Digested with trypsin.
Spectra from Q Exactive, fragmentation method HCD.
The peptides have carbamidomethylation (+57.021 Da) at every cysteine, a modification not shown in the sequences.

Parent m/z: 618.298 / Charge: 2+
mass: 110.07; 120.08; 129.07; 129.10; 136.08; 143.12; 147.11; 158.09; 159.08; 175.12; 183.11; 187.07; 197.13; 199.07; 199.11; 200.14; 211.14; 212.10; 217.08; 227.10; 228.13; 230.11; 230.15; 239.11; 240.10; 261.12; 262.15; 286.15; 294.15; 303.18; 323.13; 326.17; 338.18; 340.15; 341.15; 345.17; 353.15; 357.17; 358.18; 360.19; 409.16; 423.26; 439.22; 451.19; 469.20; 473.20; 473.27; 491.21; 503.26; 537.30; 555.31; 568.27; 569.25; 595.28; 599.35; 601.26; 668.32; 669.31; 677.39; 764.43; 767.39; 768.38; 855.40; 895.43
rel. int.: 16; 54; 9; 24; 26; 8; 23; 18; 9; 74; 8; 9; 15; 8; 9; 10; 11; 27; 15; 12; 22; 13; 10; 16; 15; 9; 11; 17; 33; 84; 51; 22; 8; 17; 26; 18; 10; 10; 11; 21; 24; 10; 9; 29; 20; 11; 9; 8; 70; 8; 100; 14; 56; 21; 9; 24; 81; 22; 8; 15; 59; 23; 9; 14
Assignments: immonium Y (136.08), y1-NH3 (158.09), y1 (175.12), a3 (212.10), internal GAT (230.11), b3 (240.10), b4-H2O (323.13), y2 (338.18), b4 (341.15), b5-H2O (451.19), b5 (469.20), b6 (568.27), y4 (569.25), y5 (668.32), y6 (767.39)
Suggested sequence: (-17.03)-QGATQVVCAYR (firm)
Mods: cyclisation to pyroglutamate on the N-terminus
Chemical formula: C52H82N16O17S
Backbone bonds with an ion: 7 of 10
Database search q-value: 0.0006
Stretches of unproven order: Q1-A3, C8-A9